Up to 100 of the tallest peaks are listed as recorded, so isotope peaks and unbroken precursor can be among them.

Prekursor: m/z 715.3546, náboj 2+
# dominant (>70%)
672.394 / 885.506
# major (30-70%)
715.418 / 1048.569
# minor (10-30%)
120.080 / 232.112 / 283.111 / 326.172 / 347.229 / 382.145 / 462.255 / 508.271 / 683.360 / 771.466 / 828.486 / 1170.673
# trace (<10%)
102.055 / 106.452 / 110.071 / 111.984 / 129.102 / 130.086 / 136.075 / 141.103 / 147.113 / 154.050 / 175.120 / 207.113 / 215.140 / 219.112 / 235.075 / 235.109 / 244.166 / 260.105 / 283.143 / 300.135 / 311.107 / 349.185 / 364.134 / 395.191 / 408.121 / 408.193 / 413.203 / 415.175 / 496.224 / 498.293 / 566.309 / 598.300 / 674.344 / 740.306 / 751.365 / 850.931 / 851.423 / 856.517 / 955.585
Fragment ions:
mz,ion
147.113,y1 +K
347.229,y3 +SI
462.255,y4 +D
672.394,y6 +PL
771.466,y7 +V
828.486,y8 +G
885.506,y9 +G
1048.569,y10 +Y
598.300,y11++ +M(ox)
235.109,b2 +FS
382.145,b3 +M(ox)
129.102,y1-H2O
130.086,y1-NH3
566.309,y11-CH4SO++
364.134,b3-H2O
740.306,b7-H2O
207.113,a2
683.360,p-CH4SO++
235.075,internal SM(ox)
283.111,internal M(ox)Y-CO
311.107,internal M(ox)Y
326.172,internal PLD
413.203,internal PLDS
120.080,immonium F
136.075,immonium Y
Shortlist:
- FSM(ox)YGGVPLDSIK: secure
Molecular formula: C65H100N14O20S; Protein: Arginine decarboxylase (TGME49_280700, A0A125YK43); Protein positions: 599-611; Order not shown by the fragments: F1-S2, P8-L9, S11-I12

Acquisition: Sample species: Toxoplasma gondii ME49. Sample conditions: strain: ME49; extract: in-gel tryptic digest. The proteins underwent trypsin digestion. Instrument of acquisition: Orbitrap Eclipse.